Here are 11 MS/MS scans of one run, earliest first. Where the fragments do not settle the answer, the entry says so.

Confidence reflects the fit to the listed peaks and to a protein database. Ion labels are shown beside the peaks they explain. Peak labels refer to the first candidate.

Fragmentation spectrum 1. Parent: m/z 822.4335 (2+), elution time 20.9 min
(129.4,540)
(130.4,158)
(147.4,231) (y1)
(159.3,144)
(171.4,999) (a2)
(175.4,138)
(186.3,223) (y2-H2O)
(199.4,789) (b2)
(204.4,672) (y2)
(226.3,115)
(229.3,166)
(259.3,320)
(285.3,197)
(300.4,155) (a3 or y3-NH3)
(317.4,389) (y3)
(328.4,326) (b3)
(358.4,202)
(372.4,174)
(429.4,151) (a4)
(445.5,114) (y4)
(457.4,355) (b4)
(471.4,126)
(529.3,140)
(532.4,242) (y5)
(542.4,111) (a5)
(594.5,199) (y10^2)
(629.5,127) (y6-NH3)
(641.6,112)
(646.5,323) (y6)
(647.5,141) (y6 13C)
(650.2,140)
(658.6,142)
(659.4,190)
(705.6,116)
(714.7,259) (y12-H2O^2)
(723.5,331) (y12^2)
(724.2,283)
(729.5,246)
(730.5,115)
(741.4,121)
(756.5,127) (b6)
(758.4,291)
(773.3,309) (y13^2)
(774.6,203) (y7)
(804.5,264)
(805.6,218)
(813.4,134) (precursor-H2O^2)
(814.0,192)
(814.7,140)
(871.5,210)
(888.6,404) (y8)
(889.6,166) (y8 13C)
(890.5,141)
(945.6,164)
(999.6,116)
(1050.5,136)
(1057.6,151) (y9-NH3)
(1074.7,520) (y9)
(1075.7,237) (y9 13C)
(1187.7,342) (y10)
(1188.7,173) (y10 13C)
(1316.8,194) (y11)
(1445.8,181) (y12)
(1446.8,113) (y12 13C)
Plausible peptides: {"VVEELE[Carbamidomethyl]NKNSQLGK": "moderate"}
Precursor neutral mass: 1642.852 Da

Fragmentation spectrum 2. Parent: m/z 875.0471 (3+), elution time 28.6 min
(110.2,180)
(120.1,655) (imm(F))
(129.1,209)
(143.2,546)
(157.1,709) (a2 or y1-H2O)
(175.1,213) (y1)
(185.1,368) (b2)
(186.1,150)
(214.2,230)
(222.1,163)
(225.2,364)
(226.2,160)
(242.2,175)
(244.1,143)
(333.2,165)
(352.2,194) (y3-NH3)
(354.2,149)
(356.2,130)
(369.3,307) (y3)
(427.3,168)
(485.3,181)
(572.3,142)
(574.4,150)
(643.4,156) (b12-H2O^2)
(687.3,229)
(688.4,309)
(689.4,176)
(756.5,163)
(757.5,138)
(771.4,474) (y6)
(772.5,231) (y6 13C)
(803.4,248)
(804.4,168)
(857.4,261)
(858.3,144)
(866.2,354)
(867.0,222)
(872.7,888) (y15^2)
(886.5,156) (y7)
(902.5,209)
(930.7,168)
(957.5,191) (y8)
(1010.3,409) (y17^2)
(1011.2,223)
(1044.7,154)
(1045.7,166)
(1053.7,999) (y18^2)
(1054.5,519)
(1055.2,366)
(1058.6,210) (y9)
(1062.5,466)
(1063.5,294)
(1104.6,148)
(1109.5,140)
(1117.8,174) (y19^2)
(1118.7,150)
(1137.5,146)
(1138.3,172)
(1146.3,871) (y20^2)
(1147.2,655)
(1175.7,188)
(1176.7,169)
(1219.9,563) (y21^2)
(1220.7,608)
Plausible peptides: {"AIFGQSC[Carbamidomethyl]DGRPNTC[Carbamidomethyl]TADNQC[Carbamidomethyl]PPR selected as M+1": "high", "AIFGQSC[Carbamidomethyl]DGRPN[Deamidated]TC[Carbamidomethyl]TADNQC[Carbamidomethyl]PPR": "very low"}
The 1 Da shift has two readings: isotope or deamidation.
Mods: carbamidomethylation on C7, carbamidomethylation on C14 and carbamidomethylation on C20; Protein: Uncharacterized protein (A0A913XDA5); Precursor neutral mass: 2622.119 Da (M+1 peak)

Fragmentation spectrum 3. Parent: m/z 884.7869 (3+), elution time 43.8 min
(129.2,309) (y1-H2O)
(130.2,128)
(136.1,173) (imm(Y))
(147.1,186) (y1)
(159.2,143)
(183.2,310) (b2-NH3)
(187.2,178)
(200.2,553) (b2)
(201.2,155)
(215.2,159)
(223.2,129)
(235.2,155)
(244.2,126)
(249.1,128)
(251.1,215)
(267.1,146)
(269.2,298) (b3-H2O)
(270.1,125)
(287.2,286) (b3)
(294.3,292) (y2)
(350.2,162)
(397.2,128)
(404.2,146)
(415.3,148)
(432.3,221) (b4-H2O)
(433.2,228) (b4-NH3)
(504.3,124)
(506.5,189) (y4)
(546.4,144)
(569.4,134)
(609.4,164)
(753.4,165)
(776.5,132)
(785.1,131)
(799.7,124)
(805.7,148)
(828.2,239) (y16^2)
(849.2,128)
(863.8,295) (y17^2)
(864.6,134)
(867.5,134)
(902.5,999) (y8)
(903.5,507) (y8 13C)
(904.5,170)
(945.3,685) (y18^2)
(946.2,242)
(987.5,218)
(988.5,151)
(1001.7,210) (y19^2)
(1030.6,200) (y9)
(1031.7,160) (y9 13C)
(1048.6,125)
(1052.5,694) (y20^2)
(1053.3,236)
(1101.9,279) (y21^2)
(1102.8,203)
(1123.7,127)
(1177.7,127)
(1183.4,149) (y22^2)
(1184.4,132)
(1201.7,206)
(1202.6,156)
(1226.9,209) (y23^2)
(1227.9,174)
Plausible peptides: {"AQSYVTIYASQGGGTHKPPSDIVFK selected as M+1": "very high"}
Mods: none; Protein: Lamin (A0A913XHC1); Precursor neutral mass: 2651.339 Da (M+1 peak)

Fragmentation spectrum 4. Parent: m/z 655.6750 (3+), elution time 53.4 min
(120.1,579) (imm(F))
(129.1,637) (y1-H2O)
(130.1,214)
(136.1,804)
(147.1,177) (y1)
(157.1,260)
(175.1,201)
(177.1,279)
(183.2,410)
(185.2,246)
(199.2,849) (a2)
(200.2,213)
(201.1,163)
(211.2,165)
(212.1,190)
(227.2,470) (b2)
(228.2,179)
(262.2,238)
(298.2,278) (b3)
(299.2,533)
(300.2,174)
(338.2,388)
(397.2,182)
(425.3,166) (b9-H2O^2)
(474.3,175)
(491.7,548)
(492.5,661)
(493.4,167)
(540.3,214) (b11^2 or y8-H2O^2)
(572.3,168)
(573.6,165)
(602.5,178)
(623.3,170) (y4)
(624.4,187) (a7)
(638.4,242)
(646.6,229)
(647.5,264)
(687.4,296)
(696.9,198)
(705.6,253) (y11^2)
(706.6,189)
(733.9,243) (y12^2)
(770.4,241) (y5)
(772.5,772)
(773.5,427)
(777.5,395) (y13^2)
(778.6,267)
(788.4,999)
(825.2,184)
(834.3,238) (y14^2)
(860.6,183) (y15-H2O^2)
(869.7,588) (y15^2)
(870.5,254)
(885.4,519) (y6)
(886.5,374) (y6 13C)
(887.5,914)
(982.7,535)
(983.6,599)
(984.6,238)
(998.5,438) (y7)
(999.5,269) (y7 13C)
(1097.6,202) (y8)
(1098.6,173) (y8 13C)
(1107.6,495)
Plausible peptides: {"IIALSGPNTVIDFC[Carbamidomethyl]C[Carbamidomethyl]RK selected as M+1": "very high"}
Mods: carbamidomethylation on C14 and carbamidomethylation on C15; Precursor neutral mass: 1964.003 Da (M+1 peak)

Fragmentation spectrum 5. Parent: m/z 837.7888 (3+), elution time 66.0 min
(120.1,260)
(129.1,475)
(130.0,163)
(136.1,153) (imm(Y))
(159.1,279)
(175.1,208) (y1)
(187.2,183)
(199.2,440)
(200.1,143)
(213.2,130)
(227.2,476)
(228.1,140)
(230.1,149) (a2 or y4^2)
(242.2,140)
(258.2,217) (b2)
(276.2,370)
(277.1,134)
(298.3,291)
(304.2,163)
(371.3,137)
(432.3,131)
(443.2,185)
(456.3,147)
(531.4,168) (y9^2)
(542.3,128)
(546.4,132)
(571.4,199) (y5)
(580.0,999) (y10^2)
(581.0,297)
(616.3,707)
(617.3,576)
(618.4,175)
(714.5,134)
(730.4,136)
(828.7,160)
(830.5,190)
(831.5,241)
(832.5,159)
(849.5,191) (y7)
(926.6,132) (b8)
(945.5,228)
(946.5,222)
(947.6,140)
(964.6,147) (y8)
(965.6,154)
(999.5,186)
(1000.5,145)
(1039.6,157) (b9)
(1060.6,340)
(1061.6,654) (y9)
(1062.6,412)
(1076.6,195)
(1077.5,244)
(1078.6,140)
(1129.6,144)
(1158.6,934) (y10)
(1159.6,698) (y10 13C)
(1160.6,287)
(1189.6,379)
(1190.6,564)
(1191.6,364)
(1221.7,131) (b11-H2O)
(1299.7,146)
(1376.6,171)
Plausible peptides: {"EKPLNQDTLLSIPPDYDLAVLR selected as M+1": "very high"}
Mods: none; Precursor neutral mass: 2510.345 Da (M+1 peak)

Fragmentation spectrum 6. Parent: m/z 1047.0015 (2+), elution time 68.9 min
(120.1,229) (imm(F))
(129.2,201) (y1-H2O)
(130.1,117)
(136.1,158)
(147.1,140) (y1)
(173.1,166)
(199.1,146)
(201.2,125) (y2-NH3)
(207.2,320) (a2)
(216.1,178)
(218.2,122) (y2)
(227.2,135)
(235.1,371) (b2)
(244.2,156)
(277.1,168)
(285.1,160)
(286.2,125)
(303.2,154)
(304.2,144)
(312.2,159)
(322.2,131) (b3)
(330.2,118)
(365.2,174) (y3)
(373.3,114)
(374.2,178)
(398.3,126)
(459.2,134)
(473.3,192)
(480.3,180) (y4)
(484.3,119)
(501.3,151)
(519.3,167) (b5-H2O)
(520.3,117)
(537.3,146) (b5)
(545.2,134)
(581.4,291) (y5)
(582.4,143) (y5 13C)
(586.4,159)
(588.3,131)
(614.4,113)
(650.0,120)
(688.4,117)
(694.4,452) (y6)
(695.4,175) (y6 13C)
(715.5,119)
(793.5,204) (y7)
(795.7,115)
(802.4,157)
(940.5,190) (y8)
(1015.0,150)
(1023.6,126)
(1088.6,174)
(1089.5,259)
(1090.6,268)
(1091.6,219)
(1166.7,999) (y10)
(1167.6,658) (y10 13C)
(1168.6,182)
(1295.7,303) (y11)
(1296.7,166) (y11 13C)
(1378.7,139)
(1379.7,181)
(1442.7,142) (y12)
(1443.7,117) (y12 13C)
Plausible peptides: {"SFSQSLM[Oxidation]EPEFVLTDFAK selected as M+1": "very high"}
Mods: oxidation on M7; Protein: E1 ubiquitin-activating enzyme (A0A913XYA1); Precursor neutral mass: 2091.988 Da (M+1 peak)

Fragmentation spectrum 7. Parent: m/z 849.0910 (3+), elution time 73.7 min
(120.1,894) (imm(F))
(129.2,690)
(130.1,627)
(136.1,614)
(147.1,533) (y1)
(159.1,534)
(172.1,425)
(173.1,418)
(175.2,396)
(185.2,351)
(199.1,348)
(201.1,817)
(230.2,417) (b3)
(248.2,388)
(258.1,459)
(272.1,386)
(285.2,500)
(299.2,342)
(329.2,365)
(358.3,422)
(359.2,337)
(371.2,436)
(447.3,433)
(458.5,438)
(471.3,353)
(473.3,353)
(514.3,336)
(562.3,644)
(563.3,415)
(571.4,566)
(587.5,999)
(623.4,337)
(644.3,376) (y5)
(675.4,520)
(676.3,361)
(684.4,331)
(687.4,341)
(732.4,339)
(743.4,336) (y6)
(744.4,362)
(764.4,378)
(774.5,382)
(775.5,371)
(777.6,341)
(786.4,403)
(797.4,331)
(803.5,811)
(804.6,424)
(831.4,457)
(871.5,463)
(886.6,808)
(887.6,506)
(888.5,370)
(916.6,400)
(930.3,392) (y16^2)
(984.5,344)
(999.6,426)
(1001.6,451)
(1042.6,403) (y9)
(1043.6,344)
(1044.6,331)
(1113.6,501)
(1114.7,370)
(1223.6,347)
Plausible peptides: {"AASLNDNPIFIQSMADIVC[Carbamidomethyl]SHLK selected as M+1": "very high"}
Mods: carbamidomethylation on C19; Protein: Ferrochelatase (A0A913WWH1); Precursor neutral mass: 2544.251 Da (M+1 peak)

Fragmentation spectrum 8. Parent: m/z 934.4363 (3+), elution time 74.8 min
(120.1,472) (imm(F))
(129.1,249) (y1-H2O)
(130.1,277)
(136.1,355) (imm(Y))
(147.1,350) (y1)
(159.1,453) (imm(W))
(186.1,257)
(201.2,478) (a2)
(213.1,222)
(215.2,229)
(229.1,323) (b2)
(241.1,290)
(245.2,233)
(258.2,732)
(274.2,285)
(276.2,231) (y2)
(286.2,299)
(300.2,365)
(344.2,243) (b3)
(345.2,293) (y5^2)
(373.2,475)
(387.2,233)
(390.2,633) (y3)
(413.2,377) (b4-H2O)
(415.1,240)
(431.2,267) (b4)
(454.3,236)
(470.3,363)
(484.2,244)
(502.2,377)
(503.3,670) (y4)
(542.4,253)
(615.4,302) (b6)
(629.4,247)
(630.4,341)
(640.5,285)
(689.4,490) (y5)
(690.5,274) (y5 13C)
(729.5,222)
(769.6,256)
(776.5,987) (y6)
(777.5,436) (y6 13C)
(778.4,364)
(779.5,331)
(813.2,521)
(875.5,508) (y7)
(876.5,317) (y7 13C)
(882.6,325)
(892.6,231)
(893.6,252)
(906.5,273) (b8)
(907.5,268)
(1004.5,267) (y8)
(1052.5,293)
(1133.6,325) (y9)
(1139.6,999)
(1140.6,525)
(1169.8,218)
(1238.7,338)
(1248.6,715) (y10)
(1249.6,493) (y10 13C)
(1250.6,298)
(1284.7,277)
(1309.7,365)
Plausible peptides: {"LDDSLAYQQFSANVDEEVSWINEK selected as M+1": "very high"}
Mods: none; Protein: Spectrin alpha chain (A0A913XIN2); Precursor neutral mass: 2800.287 Da (M+1 peak)

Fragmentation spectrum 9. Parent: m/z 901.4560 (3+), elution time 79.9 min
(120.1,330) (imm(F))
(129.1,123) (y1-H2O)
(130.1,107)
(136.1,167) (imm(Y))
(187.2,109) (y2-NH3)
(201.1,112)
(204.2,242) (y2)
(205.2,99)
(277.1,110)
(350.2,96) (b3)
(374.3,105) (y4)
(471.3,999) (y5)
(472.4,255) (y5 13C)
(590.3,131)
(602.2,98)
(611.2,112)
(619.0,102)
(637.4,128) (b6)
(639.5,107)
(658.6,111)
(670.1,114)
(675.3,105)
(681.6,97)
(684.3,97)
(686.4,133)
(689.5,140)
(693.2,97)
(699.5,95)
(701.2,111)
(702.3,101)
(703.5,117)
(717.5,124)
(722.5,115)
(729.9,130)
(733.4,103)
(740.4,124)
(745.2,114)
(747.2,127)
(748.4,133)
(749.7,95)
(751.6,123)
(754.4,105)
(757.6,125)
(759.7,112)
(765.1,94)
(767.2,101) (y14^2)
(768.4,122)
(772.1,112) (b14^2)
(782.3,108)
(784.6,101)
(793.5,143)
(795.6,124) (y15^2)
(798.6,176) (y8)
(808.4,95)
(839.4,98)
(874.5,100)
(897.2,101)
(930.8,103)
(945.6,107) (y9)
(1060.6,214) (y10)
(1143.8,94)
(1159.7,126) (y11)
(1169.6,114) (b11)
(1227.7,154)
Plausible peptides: {"YGELSSPYSQGFLLVDFNNVPGIGK selected as M+1": "very high"}
Mods: none; Protein: Uncharacterized protein (A0A913XXJ1); Precursor neutral mass: 2701.346 Da (M+1 peak)

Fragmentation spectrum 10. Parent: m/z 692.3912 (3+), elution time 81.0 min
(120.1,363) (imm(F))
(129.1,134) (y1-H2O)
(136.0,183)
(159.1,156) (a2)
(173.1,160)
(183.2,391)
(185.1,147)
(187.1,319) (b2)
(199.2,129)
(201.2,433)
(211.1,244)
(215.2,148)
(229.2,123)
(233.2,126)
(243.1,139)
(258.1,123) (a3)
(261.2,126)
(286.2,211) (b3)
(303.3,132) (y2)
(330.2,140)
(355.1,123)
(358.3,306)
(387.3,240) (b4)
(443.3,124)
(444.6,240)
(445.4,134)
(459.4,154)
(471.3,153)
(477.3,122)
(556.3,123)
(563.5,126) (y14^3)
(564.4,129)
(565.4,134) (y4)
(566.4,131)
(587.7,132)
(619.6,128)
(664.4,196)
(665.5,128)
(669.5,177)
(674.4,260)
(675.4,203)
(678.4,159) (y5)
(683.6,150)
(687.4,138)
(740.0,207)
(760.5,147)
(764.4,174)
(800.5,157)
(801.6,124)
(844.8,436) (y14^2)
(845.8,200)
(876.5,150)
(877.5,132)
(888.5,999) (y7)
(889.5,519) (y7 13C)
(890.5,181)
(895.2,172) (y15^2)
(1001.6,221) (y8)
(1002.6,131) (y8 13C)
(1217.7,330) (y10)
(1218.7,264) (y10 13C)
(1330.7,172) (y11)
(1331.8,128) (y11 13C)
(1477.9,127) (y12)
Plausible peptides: {"ADVTPIFLSEIPLLFDRK selected as M+1": "very high"}
Mods: none; Protein: Acetyl-CoA hydrolase (A0A913XLF5); Precursor neutral mass: 2074.152 Da (M+1 peak)

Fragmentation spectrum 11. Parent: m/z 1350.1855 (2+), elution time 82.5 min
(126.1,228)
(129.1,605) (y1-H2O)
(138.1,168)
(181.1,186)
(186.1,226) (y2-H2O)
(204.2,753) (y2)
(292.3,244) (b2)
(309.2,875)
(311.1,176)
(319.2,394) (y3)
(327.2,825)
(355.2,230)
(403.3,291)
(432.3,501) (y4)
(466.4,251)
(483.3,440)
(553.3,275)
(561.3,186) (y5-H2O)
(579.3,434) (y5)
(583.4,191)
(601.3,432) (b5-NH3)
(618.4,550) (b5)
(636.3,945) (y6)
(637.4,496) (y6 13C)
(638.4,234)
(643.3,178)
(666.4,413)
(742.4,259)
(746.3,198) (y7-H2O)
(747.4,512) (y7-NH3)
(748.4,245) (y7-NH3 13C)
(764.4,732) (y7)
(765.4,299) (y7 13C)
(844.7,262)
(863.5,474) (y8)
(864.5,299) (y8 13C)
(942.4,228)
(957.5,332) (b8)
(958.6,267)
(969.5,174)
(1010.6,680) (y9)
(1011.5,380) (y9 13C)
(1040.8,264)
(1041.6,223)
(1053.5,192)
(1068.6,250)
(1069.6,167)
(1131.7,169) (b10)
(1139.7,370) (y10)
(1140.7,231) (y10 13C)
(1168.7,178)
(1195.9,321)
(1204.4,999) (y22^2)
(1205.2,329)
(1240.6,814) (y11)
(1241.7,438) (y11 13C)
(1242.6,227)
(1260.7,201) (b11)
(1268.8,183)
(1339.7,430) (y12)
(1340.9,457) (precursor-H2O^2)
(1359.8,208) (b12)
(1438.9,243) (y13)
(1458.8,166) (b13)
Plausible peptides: {"YKPTQPEISSEVVTEFVQGFLDGK selected as M+1": "very high"}
Mods: none; Protein: Protein disulfide-isomerase (A0A913X8F3); Precursor neutral mass: 2698.356 Da (M+1 peak)

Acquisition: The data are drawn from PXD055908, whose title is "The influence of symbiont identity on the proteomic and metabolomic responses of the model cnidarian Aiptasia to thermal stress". The sample analysed here came from Exaiptasia diaphana. Digestion protease: trypsin. The mass spectrometer used was Orbitrap Fusion Lumos, with HCD as the fragmentation method. Low-resolution MS/MS; allow 0.5 m/z on fragment masses.